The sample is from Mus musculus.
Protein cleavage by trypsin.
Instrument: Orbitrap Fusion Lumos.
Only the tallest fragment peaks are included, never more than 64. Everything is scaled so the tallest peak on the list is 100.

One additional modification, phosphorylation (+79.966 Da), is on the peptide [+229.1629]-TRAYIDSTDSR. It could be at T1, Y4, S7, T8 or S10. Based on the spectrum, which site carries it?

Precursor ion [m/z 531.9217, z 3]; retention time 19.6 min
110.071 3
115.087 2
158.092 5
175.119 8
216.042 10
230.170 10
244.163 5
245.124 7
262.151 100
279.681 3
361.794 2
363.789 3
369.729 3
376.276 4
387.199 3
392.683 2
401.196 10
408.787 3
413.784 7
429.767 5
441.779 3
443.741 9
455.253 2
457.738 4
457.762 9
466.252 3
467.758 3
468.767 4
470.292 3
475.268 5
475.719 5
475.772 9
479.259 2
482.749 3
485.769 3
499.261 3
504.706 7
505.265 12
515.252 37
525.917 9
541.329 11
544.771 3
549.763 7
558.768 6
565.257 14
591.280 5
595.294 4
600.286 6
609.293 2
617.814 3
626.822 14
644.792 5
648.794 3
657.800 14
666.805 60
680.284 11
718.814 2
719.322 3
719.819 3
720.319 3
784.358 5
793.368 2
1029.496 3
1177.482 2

Y4 fits b2++ at 244.163 and b3++ at 279.681; the alternative, T1, fails to. Y4 accounts for b6++ at 515.252, y5 at 565.257 and y6 at 680.284, which S7 cannot do. It is Y4, and not T8, that fits b6++ at 515.252, y5 at 565.257 and y6 at 680.284. site: Y4 | peptide: [+229.1629]-TRAY[+79.9663]IDSTDSR.

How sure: secure
Ions assigned:
158.092  y1-NH3
175.119  y1
216.042  Y(ph) immonium
230.170  whole tag
244.163  b2++
245.124  y2-NH3
262.151  y2
279.681  b3++
392.683  b4-NH3++
401.196  b4++
457.738  b5++
470.292  b2-NH3
499.261  p-H3PO4+++
515.252  b6++
525.917  p-H2O+++
541.329  b3-NH3
549.763  b7-H2O++
558.768  b7++
565.257  y5
600.286  b8-H2O++
609.293  b8++
657.800  b9-H2O++
666.805  b9++
680.284  y6
784.358  b4-NH3
793.368  y7
1029.496  b6